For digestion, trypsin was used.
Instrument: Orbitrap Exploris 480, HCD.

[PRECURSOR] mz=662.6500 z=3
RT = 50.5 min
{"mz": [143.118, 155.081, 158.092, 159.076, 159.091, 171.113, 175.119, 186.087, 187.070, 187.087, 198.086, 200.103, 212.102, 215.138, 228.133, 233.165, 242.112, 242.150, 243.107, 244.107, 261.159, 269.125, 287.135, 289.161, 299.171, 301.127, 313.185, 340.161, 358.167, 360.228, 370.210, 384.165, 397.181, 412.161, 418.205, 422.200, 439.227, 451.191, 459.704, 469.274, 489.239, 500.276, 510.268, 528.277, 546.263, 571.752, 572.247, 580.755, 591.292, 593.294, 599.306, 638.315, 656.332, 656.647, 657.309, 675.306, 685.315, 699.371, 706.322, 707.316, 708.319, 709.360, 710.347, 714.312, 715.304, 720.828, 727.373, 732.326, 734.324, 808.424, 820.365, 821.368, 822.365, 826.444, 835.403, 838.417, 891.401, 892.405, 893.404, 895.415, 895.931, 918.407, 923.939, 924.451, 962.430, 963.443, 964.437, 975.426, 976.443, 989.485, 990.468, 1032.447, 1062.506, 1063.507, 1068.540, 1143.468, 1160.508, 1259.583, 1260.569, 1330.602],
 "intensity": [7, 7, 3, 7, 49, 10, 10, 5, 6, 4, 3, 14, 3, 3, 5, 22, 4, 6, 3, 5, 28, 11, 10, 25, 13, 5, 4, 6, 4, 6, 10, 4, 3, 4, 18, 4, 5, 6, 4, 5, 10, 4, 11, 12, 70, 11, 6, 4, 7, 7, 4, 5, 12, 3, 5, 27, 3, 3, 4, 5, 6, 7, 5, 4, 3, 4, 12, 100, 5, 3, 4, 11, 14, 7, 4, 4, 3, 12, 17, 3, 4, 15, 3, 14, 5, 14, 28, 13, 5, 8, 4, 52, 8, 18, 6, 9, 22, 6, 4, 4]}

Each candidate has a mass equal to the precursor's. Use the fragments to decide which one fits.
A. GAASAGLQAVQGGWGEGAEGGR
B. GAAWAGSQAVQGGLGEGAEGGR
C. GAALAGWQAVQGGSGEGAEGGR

Answer: A

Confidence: 0.99
Peaks accounted for:
y1	175.119
y3	289.161
y4	418.205
y5	489.239
y6	546.263
y7	675.306
y8	732.326
y9	918.407
y9^2+	459.704
y10	975.426
y11	1032.447
y12	1160.508
y12^2+	580.755
y13	1259.583
y14	1330.602
b3	200.103
b4	287.135
b7	528.277
b8	656.332
b9	727.373
b10	826.444
b13	1068.540
y1-NH3	158.092
y8-H2O	714.312
y8-NH3	715.304
y9-NH3^2+	451.191
y12-H2O^2+	571.752
y12-NH3^2+	572.247
y15-H2O^2+	720.828
b4-H2O	269.125
b5-H2O	340.161
b6-H2O	397.181
b7-H2O	510.268
b9-H2O	709.360
b9-NH3	710.347
b10-H2O	808.424
p-H2O^3+	656.647
internal-GL-CO	143.118
internal-AS	159.076
internal-GL	171.113
internal-QG	186.087
internal-GE	187.070
internal-VQ	228.133
internal-LQ	242.150
internal-QGG	243.107
internal-GW	244.107
internal-GLQ	299.171
internal-GGW	301.127
internal-LQA	313.185
internal-AGLQ	370.210
imm(W)	159.091